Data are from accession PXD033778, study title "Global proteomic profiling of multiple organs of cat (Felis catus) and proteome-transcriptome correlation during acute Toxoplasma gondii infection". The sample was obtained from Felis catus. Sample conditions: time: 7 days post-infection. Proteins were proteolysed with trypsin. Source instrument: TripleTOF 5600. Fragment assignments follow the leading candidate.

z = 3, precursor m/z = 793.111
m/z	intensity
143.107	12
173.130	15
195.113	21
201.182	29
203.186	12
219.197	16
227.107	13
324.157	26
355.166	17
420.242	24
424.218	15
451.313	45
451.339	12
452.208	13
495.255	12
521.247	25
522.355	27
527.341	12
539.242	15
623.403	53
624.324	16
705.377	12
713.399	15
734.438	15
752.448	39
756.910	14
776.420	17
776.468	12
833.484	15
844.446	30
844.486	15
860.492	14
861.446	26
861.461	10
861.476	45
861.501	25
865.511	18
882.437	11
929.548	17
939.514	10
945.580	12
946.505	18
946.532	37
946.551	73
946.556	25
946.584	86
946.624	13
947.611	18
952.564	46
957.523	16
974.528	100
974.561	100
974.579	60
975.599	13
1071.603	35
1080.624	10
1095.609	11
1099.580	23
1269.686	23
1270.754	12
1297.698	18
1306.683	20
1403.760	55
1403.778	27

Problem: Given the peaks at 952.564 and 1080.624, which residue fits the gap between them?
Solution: A difference of 128.060 is observed; it matches glutamine (Q), residue mass 128.059.

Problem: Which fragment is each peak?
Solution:
324.16: internal PPE
420.24: b1
451.31: y1
522.36: y2
623.40: y3
705.38: b3
713.40: b10 2+
734.44: y4-H2O
752.45: y4
756.91: b11 2+
833.48: a5
844.45: b5-NH3
861.48: b5
952.56: y6
957.52: b6-NH3
974.56: b6
1071.60: b7
1080.62: y7
1297.70: b9
1403.76: y10

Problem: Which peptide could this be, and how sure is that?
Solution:
1. [iTRAQ8plex]-DREVGIPPEQSLETAK[iTRAQ8plex]: 0.99

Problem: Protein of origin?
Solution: Actin related protein 3 (ACTR3, A0ABI7YX96), residues 380 to 395.

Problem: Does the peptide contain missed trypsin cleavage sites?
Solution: Count: 1. Location: after R2.

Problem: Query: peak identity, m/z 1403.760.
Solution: The peak at m/z 1403.760 comes from y10, that is, the last 10 residues (PPEQSLETAK), charge 1+.